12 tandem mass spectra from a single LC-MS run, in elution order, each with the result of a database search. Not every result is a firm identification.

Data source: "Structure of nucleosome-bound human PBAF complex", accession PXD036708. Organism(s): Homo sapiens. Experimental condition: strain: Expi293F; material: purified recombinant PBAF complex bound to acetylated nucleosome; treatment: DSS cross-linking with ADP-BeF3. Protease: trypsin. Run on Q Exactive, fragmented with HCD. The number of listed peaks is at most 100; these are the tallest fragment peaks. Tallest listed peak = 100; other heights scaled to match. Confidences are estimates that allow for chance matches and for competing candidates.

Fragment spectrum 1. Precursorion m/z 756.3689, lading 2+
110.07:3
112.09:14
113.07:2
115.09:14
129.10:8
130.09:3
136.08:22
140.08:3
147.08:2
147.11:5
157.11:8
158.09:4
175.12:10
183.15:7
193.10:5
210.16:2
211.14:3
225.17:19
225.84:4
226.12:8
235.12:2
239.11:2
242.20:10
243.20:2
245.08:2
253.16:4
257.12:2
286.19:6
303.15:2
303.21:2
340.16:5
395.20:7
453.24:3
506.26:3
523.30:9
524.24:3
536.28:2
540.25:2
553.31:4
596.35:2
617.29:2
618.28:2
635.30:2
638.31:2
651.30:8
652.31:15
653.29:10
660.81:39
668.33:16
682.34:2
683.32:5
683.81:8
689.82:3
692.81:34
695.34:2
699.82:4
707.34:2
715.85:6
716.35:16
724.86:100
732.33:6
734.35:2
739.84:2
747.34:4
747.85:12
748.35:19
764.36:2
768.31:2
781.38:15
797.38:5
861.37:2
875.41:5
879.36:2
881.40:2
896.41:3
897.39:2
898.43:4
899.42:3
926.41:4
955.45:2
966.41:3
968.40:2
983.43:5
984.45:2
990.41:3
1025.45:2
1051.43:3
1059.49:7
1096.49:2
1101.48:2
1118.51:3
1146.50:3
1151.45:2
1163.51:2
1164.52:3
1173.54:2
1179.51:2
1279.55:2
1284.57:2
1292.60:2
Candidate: IPQNPSPHTHQQQ
Reliability: moderate
Precursor neutral mass: 1510.723 Da
Fragment matches: 147.08 (y1) | 540.25 (y4) | 875.41 (y7) | 1059.49 (y9) | 1173.54 (y10) | 651.30 (y11^2+) | 699.82 (y12^2+) | 211.14 (b2) | 453.24 (b4) | 683.32 (b12^2+) | 257.12 (y2-H2O) | 1284.57 (y11-NH3) | 955.45 (b9-NH3) | 183.15 (a2) | 747.85 (precursor-NH3^2+) | 110.07 (imm H) | 748.35 (precursor-NH3^2+ iso1)

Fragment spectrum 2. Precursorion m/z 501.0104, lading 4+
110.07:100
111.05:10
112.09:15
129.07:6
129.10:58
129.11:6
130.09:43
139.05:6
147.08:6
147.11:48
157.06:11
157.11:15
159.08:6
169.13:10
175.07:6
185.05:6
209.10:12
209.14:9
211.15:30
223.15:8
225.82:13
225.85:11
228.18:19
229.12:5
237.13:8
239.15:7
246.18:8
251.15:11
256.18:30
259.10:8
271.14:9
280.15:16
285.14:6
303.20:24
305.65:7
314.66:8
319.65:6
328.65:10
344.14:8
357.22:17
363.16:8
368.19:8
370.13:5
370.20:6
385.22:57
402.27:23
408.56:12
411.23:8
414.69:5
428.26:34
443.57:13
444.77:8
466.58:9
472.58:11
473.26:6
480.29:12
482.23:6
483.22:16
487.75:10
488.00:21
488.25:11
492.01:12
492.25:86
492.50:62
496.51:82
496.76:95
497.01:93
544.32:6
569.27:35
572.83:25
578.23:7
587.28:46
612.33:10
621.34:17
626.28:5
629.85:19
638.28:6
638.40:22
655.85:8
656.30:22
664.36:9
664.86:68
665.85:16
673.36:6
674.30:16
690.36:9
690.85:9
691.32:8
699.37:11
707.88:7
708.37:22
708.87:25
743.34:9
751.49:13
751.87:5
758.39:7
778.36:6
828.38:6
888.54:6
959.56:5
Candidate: RVEDSSS(-h2o)NGQAHIHVVGVK
Reliability: low
Other candidates: RVEDSS(-h2o)SNGQAHIHVVGVK, very low
Positional isomers that this scan does not fully resolve.
Precursor neutral mass: 2000.012 Da
Fragment matches, taking the likeliest candidate: 147.11 (y1) | 246.18 (y2) | 303.20 (y3) | 402.27 (y4) | 638.40 (y6) | 751.49 (y7) | 888.54 (y8) | 444.77 (y8^2+) | 959.56 (y9) | 480.29 (y9^2+) | 544.32 (y10^2+) | 572.83 (y11^2+) | 629.85 (y12^2+) | 664.36 (y13^2+) | 707.88 (y14^2+) | 256.18 (b2) | 385.22 (b3) | 587.28 (b5) | 674.30 (b6) | 129.10 (y1-H2O) | 130.09 (y1-NH3) | 621.34 (y12-NH3^2+) | 655.85 (y13-NH3^2+) | 699.37 (y14-NH3^2+) | 239.15 (b2-NH3) | 368.19 (b3-NH3) | 482.23 (b4-H2O) | 483.22 (b4-NH3) | 569.27 (b5-H2O) | 285.14 (b5-H2O^2+) | 656.30 (b6-H2O) | 328.65 (b6-H2O^2+) | 363.16 (b7-H2O^2+) | 129.11 (a1) | 228.18 (a2) | 357.22 (a3) | 496.51 (precursor-H2O^4+) | 496.76 (precursor-NH3^4+) | 129.07 (int. SS(-h2o)-CO) | 139.05 (int. SS(-h2o)-H2O) | 147.08 (int. SS-CO) | 157.06 (int. SS(-h2o)) | 175.07 (int. SS) | 209.10 (int. AH) | 209.14 (int. HV-CO) | 223.15 (int. HI-CO) | 229.12 (int. VE) | 237.13 (int. HV) | 251.15 (int. HI) | 344.14 (int. VED) | 110.07 (imm H) | 112.09 (imm R-NH3) | 497.01 (precursor-NH3^4+ iso1)

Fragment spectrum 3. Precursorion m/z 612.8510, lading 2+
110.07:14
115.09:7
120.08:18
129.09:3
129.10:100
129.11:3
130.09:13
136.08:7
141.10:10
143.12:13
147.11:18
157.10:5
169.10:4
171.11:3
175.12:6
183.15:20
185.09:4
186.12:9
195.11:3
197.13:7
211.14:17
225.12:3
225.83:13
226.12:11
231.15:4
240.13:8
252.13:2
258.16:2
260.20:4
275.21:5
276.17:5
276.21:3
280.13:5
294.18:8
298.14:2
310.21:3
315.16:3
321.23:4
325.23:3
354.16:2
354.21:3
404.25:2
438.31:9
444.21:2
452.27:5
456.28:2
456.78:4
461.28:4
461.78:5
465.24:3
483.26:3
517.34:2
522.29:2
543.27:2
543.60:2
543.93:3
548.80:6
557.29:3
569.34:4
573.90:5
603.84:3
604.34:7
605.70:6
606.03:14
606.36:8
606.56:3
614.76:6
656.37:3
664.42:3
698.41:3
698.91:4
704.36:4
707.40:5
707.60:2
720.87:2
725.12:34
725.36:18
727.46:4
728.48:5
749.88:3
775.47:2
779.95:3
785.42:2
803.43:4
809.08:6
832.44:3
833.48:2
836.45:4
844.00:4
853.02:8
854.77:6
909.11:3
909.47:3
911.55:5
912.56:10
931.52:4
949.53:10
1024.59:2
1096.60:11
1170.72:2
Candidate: KFLEK(cam)EVFK
Reliability: moderate
Precursor neutral mass: 1223.687 Da
Fragment matches: 147.11 (y1) | 294.18 (y2) | 522.29 (y4) | 707.40 (y5) | 354.21 (y5^2+) | 836.45 (y6) | 949.53 (y7) | 1096.60 (y8) | 548.80 (y8^2+) | 276.17 (b2) | 832.44 (b6) | 931.52 (b7) | 129.10 (y1-H2O) | 130.09 (y1-NH3) | 258.16 (b2-H2O) | 603.84 (precursor-H2O^2+) | 604.34 (precursor-NH3^2+) | 120.08 (imm F)

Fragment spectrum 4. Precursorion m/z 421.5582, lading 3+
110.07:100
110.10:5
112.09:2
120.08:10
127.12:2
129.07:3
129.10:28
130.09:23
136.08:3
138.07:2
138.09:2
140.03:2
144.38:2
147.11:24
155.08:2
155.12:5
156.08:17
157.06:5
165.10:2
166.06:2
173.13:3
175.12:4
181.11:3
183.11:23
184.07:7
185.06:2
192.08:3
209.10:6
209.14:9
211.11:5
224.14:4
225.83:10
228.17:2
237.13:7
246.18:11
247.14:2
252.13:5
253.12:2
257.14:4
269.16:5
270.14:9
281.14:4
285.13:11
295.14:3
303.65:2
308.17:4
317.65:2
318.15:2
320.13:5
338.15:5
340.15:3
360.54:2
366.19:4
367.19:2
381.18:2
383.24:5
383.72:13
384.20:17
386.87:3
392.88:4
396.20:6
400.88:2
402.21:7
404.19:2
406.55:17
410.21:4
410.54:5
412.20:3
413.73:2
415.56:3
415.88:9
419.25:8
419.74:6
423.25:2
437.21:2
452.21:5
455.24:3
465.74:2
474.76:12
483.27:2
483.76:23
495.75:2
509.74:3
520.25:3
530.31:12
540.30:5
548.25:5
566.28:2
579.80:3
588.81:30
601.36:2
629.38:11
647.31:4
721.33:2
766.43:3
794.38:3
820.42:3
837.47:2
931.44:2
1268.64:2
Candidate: NS(-h2o)LEAHVFHVK
Reliability: high
Precursor neutral mass: 1261.653 Da
Fragment matches: 147.11 (y1) | 246.18 (y2) | 383.24 (y3) | 530.31 (y4) | 629.38 (y5) | 766.43 (y6) | 383.72 (y6^2+) | 837.47 (y7) | 419.25 (y7^2+) | 483.76 (y8^2+) | 540.30 (y9^2+) | 360.54 (y9^3+) | 184.07 (b2) | 317.65 (b6^2+) | 367.19 (b7^2+) | 129.10 (y1-H2O) | 130.09 (y1-NH3) | 474.76 (y8-H2O^2+) | 166.06 (b2-H2O) | 156.08 (a2) | 269.16 (a3) | 415.56 (precursor-H2O^3+) | 415.88 (precursor-NH3^3+) | 155.12 (int. S(-h2o)L-CO) | 165.10 (int. S(-h2o)L-H2O) | 181.11 (int. AH-CO) | 183.11 (int. S(-h2o)L) | 209.10 (int. AH) | 209.14 (int. HV-CO) | 237.13 (int. HV) | 257.14 (int. FH-CO) | 285.13 (int. FH) | 308.17 (int. AHV) | 320.13 (int. EAH-H2O) | 338.15 (int. EAH) | 384.20 (int. HVF) | 437.21 (int. EAHV) | 455.24 (int. AHVF) | 483.27 (int. VFHV) | 110.07 (imm H) | 120.08 (imm F)

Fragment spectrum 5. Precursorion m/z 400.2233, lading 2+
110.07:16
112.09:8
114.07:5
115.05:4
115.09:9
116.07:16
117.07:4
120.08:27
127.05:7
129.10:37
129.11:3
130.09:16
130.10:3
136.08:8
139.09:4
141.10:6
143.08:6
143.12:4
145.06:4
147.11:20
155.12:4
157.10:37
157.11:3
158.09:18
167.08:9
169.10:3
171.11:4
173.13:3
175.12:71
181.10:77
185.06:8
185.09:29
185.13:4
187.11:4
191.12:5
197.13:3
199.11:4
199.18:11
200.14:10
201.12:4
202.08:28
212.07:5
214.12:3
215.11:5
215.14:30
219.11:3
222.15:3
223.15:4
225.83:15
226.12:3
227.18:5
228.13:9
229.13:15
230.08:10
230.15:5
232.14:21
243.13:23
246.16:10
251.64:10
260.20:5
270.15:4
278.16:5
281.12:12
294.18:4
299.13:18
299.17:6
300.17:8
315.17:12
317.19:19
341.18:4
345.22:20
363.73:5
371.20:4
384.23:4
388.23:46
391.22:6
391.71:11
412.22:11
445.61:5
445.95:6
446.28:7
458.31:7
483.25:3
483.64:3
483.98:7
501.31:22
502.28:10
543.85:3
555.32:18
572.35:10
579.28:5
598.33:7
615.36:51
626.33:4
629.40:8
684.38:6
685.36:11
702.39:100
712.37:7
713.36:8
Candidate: PSNLAAAR
Reliability: very high
Precursor neutral mass: 798.432 Da
Fragment matches: 175.12 (y1) | 246.16 (y2) | 317.19 (y3) | 388.23 (y4) | 501.31 (y5) | 615.36 (y6) | 702.39 (y7) | 185.09 (b2) | 299.13 (b3) | 412.22 (b4) | 158.09 (y1-NH3) | 229.13 (y2-NH3) | 300.17 (y3-NH3) | 371.20 (y4-NH3) | 598.33 (y6-NH3) | 684.38 (y7-H2O) | 685.36 (y7-NH3) | 167.08 (b2-H2O) | 281.12 (b3-H2O) | 157.10 (a2) | 391.22 (precursor-H2O^2+) | 391.71 (precursor-NH3^2+) | 115.09 (int. AA-CO) | 143.08 (int. AA) | 200.14 (int. NL-CO) | 202.08 (int. SN) | 214.12 (int. AAA) | 228.13 (int. NL) | 299.17 (int. NLA) | 315.17 (int. SNL) | 112.09 (imm R-NH3) | 129.11 (imm R)

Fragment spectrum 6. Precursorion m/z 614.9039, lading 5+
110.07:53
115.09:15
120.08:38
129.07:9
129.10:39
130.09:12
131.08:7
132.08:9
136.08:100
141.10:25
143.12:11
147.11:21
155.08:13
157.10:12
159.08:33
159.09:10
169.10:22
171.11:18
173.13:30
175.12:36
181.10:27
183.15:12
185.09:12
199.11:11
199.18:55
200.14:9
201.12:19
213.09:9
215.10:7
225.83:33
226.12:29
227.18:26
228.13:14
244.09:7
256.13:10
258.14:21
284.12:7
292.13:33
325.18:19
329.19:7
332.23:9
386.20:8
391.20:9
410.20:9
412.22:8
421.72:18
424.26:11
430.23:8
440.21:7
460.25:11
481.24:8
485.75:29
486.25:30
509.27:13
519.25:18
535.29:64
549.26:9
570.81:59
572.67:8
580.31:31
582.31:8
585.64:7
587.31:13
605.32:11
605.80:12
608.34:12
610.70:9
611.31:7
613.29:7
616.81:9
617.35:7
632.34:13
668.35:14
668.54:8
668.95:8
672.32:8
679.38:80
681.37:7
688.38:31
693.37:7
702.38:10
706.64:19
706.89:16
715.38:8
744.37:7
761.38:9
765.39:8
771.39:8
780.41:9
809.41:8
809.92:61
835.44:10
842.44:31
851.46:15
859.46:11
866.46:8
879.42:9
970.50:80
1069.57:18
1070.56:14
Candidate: unidentified
Precursor neutral mass: 3069.483 Da

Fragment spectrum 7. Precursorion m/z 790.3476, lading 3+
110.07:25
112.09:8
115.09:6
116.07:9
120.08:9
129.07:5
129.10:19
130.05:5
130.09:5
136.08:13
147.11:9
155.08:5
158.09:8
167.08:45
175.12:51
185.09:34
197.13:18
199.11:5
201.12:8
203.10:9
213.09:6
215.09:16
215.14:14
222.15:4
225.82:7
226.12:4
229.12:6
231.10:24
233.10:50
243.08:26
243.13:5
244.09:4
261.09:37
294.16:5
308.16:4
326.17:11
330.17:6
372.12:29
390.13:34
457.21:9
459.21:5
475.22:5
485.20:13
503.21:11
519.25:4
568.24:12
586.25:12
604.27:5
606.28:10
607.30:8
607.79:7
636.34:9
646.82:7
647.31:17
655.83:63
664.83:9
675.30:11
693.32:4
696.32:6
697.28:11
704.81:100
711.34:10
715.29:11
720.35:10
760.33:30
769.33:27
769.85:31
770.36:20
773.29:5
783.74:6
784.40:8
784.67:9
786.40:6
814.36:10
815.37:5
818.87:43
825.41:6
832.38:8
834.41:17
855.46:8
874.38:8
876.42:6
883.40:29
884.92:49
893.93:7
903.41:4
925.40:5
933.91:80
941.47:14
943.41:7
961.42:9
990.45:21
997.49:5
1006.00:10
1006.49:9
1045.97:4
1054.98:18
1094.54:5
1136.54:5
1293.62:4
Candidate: EMEITEVEPPGRLDS(ph)STQDR
Reliability: high
Other candidates: EMEITEVEPPGRLDSS(ph)TQDR, very low
Positional isomers that this scan does not fully resolve.
Precursor neutral mass: 2368.021 Da
Fragment matches, taking the likeliest candidate: 175.12 (y1) | 519.25 (y4) | 606.28 (y5) | 773.29 (y6) | 704.81 (y12^2+) | 769.33 (y13^2+) | 818.87 (y14^2+) | 883.40 (y15^2+) | 933.91 (y16^2+) | 990.45 (y17^2+) | 1054.98 (y18^2+) | 261.09 (b2) | 390.13 (b3) | 503.21 (b4) | 604.27 (b5) | 832.38 (b7) | 961.42 (b8) | 158.09 (y1-NH3) | 675.30 (y6-H3PO4) | 903.41 (y8-H3PO4) | 607.30 (y11-H3PO4^2+) | 655.83 (y12-H3PO4^2+) | 720.35 (y13-H3PO4^2+) | 760.33 (y13-H2O^2+) | 834.41 (y15-H3PO4^2+) | 874.38 (y15-H2O^2+) | 884.92 (y16-H3PO4^2+) | 925.40 (y16-NH3^2+) | 941.47 (y17-H3PO4^2+) | 1045.97 (y18-H2O^2+) | 243.08 (b2-H2O) | 372.12 (b3-H2O) | 485.20 (b4-H2O) | 586.25 (b5-H2O) | 715.29 (b6-H2O) | 814.36 (b7-H2O) | 943.41 (b8-H2O) | 233.10 (a2) | 475.22 (a4) | 784.67 (precursor-NH3^3+) | 155.08 (int. PG) | 197.13 (int. IT-H2O) | 201.12 (int. EV-CO) | 203.10 (int. TE-CO) | 213.09 (int. TE-H2O) | 215.14 (int. IT) | 229.12 (int. EV) | 231.10 (int. TE) | 243.13 (int. EI) | 308.16 (int. VEP-H2O) | 326.17 (int. VEP) | 330.17 (int. TEV) | 459.21 (int. TEVE) | 636.34 (int. PPGRLD) | 112.09 (imm R-NH3)

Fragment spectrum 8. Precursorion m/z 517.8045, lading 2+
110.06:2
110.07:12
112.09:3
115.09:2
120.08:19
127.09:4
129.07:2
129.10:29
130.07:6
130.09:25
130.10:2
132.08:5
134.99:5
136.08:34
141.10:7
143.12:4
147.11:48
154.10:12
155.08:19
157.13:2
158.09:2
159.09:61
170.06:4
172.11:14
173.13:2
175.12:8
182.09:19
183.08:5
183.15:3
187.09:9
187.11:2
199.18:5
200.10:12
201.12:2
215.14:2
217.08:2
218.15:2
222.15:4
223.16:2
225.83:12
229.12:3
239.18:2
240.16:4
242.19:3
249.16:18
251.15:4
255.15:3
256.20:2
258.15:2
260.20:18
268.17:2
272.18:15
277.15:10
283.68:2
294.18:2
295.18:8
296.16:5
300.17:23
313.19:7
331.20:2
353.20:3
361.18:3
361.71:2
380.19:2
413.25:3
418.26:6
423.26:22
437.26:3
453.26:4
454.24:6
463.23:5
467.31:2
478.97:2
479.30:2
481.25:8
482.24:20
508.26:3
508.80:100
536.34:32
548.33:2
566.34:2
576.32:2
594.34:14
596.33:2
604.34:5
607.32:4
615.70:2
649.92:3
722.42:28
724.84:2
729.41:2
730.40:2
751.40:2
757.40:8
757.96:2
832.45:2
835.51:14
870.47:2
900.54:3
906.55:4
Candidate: QALWLYIK
Reliability: very high
Precursor neutral mass: 1033.594 Da
Fragment matches: 147.11 (y1) | 260.20 (y2) | 423.26 (y3) | 536.34 (y4) | 722.42 (y5) | 361.71 (y5^2+) | 835.51 (y6) | 418.26 (y6^2+) | 906.55 (y7) | 200.10 (b2) | 313.19 (b3) | 129.10 (y1-H2O) | 130.09 (y1-NH3) | 242.19 (y2-H2O) | 353.20 (y5-NH3^2+) | 182.09 (b2-H2O) | 183.08 (b2-NH3) | 295.18 (b3-H2O) | 296.16 (b3-NH3) | 481.25 (b4-H2O) | 482.24 (b4-NH3) | 594.34 (b5-H2O) | 757.40 (b6-H2O) | 172.11 (a2) | 508.80 (precursor-H2O^2+) | 249.16 (int. LY-CO) | 272.18 (int. LW-CO) | 277.15 (int. LY) | 300.17 (int. LW) | 413.25 (int. LWL) | 576.32 (int. LWLY) | 136.08 (imm Y) | 159.09 (imm W)

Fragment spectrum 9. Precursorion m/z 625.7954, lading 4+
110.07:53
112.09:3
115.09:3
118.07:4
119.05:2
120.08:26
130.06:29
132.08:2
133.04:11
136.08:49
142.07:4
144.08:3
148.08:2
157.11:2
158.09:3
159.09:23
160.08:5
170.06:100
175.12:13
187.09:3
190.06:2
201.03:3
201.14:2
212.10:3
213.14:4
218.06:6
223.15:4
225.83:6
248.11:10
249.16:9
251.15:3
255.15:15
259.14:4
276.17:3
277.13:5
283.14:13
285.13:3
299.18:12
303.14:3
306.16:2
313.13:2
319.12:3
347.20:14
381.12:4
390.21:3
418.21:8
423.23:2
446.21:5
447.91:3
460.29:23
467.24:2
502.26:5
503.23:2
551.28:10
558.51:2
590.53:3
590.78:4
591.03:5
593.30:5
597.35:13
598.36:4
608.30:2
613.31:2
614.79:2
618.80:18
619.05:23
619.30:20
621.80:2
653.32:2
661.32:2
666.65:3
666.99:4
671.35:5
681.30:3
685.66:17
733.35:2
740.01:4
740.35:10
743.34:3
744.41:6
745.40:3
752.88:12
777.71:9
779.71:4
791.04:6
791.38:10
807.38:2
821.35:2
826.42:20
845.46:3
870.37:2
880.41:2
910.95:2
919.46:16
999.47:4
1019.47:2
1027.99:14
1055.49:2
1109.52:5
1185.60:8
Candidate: unidentified
Precursor neutral mass: 2499.152 Da

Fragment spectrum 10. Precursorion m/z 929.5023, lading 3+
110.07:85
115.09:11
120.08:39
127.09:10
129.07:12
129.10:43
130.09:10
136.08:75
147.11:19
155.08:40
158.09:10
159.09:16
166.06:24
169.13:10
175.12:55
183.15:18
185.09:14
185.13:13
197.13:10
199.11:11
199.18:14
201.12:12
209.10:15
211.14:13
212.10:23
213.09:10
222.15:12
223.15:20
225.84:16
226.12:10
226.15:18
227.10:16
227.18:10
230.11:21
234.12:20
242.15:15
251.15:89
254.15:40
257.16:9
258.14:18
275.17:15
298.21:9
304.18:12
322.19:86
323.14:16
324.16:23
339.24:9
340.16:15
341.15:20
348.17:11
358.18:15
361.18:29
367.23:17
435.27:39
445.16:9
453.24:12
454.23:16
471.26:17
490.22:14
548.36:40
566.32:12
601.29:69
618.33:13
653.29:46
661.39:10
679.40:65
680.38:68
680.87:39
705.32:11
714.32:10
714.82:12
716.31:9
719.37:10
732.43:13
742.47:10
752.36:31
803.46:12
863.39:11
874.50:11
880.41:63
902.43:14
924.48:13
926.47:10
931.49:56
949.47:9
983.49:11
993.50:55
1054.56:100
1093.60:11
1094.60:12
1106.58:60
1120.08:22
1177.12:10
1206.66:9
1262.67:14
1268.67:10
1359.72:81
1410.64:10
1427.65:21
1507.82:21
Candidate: LHALLMPPEPIIIN(-nh3)HVISVDPNDQK
Reliability: very low
Precursor neutral mass: 2785.485 Da
Fragment matches: 147.11 (y1) | 275.17 (y2) | 601.29 (y5) | 716.31 (y6) | 902.43 (y8) | 1054.56 (y19^2+) | 1120.08 (y20^2+) | 1268.67 (y23^2+) | 251.15 (b2) | 322.19 (b3) | 435.27 (b4) | 548.36 (b5) | 679.40 (b6) | 1093.60 (b20^2+) | 129.10 (y1-H2O) | 130.09 (y1-NH3) | 257.16 (y2-H2O) | 258.14 (y2-NH3) | 304.18 (b3-H2O) | 661.39 (b6-H2O) | 223.15 (a2) | 298.21 (int. ALL) | 324.16 (int. PPE) | 348.17 (int. IN(-nh3)H) | 110.07 (imm H)

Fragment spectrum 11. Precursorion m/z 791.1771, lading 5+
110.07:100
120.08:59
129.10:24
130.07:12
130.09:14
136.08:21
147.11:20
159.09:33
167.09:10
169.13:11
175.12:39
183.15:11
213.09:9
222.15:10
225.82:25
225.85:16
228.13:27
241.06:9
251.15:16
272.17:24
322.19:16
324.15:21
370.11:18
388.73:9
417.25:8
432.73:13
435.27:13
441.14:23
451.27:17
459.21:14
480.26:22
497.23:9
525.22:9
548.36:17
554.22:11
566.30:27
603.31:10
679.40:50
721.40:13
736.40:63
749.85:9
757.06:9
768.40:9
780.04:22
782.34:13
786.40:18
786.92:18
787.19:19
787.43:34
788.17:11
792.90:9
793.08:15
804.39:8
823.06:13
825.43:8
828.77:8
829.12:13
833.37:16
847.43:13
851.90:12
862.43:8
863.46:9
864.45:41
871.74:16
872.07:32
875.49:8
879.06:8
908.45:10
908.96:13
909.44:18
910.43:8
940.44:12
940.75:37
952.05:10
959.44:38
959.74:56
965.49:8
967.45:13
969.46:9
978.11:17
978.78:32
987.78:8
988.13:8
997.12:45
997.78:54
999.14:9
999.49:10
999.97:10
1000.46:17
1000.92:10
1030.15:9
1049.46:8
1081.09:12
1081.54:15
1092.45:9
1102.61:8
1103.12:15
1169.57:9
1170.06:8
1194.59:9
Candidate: unknown
Precursor neutral mass: 3950.849 Da

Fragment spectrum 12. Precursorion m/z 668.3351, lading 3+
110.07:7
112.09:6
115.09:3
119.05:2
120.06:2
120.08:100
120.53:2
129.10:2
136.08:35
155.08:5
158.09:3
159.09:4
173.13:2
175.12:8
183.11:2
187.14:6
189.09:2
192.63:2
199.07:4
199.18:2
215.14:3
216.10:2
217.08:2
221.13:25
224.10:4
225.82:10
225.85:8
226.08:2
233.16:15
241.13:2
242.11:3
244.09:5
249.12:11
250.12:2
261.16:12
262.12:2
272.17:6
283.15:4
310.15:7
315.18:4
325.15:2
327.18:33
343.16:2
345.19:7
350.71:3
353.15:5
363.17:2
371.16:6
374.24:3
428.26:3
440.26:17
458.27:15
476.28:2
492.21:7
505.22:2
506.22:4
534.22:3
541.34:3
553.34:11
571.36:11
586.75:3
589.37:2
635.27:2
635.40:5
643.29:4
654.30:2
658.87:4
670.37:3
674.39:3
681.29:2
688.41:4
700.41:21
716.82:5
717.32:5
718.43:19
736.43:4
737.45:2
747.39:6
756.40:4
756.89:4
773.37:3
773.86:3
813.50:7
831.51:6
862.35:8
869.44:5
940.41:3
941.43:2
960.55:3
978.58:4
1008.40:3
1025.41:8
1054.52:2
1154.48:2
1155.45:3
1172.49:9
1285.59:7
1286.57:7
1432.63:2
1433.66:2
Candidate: TFNEPGSEYFIFLLST(-h2o)R
Reliability: moderate
Other candidates: TFNEPGSEYFIFLLS(-h2o)TR, very low
Positional isomers that this scan does not fully resolve.
Precursor neutral mass: 2001.983 Da
Fragment matches, taking the likeliest candidate: 175.12 (y1) | 345.19 (y3) | 458.27 (y4) | 571.36 (y5) | 718.43 (y6) | 831.51 (y7) | 978.58 (y8) | 756.40 (y13^2+) | 249.12 (b2) | 363.17 (b3) | 492.21 (b4) | 862.35 (b8) | 1025.41 (b9) | 1172.49 (b10) | 1285.59 (b11) | 1432.63 (b12) | 158.09 (y1-NH3) | 241.13 (y2-NH3) | 327.18 (y3-H2O) | 440.26 (y4-H2O) | 553.34 (y5-H2O) | 700.41 (y6-H2O) | 350.71 (y6-H2O^2+) | 813.50 (y7-H2O) | 960.55 (y8-H2O) | 747.39 (y13-H2O^2+) | 869.44 (y15-NH3^2+) | 1008.40 (b9-NH3) | 1154.48 (b10-H2O) | 1155.45 (b10-NH3) | 221.13 (a2) | 155.08 (int. PG) | 189.09 (int. SE-CO) | 199.07 (int. SE-H2O) | 216.10 (int. NE-CO) | 217.08 (int. SE) | 224.10 (int. PGS-H2O) | 226.08 (int. NE-H2O) | 233.16 (int. FI-CO) | 242.11 (int. PGS) | 244.09 (int. NE) | 261.16 (int. FI) | 262.12 (int. FN) | 371.16 (int. EPGS) | 374.24 (int. IFL) | 534.22 (int. PGSEY) | 681.29 (int. PGSEYF) | 112.09 (imm R-NH3) | 120.08 (imm F) | 136.08 (imm Y)